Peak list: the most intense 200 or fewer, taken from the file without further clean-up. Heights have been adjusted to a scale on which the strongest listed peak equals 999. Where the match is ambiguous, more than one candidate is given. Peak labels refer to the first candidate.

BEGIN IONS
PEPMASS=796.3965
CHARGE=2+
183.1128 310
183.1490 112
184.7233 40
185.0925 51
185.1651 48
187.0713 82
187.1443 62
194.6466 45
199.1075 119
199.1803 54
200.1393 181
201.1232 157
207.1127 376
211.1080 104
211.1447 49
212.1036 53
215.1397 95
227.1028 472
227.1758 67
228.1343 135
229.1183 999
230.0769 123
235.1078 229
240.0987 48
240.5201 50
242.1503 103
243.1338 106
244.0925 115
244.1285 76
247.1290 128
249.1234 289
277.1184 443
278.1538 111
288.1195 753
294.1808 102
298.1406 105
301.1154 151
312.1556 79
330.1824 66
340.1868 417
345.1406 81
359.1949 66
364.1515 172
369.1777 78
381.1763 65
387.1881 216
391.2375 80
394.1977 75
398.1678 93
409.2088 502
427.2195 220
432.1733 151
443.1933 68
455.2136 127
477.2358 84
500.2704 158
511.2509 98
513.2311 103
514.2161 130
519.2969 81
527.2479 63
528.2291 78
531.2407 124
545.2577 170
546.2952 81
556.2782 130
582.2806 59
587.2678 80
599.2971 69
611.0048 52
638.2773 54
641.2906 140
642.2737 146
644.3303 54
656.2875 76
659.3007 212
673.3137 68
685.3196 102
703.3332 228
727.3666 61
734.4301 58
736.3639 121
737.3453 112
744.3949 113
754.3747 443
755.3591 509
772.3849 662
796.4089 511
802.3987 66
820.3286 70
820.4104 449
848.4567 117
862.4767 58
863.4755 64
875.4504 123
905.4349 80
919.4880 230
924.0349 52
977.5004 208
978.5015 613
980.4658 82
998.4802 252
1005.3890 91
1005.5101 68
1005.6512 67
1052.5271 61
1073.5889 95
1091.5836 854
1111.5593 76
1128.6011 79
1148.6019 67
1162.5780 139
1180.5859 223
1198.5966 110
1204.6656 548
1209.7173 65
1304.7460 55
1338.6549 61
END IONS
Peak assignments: 247.1290 = y2, 394.1977 = y3, 820.4104 = y7, 228.1343 = b2, 531.2407 = b5, 659.3007 = b6, 772.3849 = b7, 998.4802 = b9, 1111.5593 = b10, 1198.5966 = b11, 229.1183 = y2-H2O, 802.3987 = y7-H2O, 211.1080 = b2-NH3, 298.1406 = b3-NH3, 513.2311 = b5-H2O, 514.2161 = b5-NH3, 641.2906 = b6-H2O, 642.2737 = b6-NH3, 754.3747 = b7-H2O, 755.3591 = b7-NH3, 980.4658 = b9-H2O, 1180.5859 = b11-H2O, 200.1393 = a2, 744.3949 = a7, 340.1868 = internal LPE, 345.1406 = internal TDQ, 364.1515 = internal SFE, 427.2195 = internal PELS, 432.1733 = internal STDQ, 477.2358 = internal ELSF, 703.3332 = internal PELSFE
Peptide call: QVSTDQLPELSFEV
Match probability: 99%
Modifications: none
Elemental formula: C70H110N16O26
Mass error: +0.5 ppm
Explained intensity: 36%
Cleavages seen: 8 of 13
From protein: Golgi apparatus membrane protein TVP38 (TVP38, P36164)
Order not fixed by the main ion series: Q1-V2, S3-D5, P8-E9, E13-V14

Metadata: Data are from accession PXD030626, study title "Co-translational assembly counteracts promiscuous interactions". Species of origin: Saccharomyces cerevisiae. Experimental condition: material: affinity pull-down eluate. Enzyme used for proteolysis: trypsin. Measurements were performed with Orbitrap Fusion Lumos as the instrument. Peaks come from MaxQuant's processed lists, in which most multiply charged fragments are given as 1+.